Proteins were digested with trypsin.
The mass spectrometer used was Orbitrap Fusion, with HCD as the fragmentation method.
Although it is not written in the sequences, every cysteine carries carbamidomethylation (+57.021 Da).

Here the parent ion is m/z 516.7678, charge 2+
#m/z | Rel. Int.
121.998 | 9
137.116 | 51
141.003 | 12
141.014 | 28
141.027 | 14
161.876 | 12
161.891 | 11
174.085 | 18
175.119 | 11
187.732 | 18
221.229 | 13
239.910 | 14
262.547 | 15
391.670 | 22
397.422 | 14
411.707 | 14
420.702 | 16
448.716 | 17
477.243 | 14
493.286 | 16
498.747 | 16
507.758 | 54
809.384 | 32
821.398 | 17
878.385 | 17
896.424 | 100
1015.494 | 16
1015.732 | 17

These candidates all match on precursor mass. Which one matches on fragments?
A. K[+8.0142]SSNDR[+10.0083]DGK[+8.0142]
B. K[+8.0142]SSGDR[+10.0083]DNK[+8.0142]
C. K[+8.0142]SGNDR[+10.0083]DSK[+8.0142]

Best fit: A

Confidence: 99%
Identified fragments: 493.286: y4, 809.384: y7, 896.424: y8, 448.716: y8²⁺, 821.398: b7, 137.116: y1-H2O, 507.758: p-H2O²⁺